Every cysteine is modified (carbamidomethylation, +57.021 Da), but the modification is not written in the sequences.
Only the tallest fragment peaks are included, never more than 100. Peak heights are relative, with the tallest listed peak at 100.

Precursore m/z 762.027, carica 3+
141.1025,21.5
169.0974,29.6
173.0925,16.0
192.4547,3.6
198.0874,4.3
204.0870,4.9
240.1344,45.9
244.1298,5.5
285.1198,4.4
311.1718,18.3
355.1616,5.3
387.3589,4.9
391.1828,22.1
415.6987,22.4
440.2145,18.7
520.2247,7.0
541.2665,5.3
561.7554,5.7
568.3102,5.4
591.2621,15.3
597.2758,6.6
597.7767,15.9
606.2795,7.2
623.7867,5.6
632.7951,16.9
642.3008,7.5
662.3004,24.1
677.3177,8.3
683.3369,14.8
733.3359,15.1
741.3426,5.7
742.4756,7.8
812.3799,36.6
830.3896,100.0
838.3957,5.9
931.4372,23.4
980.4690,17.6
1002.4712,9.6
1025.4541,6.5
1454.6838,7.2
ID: APAADKEEPASGSAATPAAAEKDE (0.99)
PTMs: none; Elemental formula: C94H150N26O40; Share of listed intensity explained: 87%; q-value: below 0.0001; Taxon: Mus musculus; Observed mass: 2283.059 Da; Order not fixed by the main ion series: A1-P2, D5-E7, P9-A10, S11-S13, K22-E24
Peak assignments: 141.1025 = a2; 169.0974 = b2; 173.0925 = AT internal; 240.1344 = b3; 244.1298 = DK internal; 311.1718 = b4; 355.1616 = PAAD internal; 391.1828 = y3; 415.6987 = y8^2; 440.2145 = PAAAE internal; 520.2247 = y4; 568.3102 = PAAAEK internal; 591.2621 = y5; 597.2758 = b13-H2O^2; 606.2795 = b13^2; 632.7951 = b14-H2O^2; 662.3004 = y6; 677.3177 = b15^2; 683.3369 = b7; 733.3359 = y7; 812.3799 = b8; 830.3896 = y8; 838.3957 = b19-H2O^2; 931.4372 = y9; 980.4690 = b10; 1002.4712 = y10; 1454.6838 = b16

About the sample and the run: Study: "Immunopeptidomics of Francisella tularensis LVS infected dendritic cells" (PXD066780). Digestion protocol: none (no protease). Acquisition was done on Q Exactive.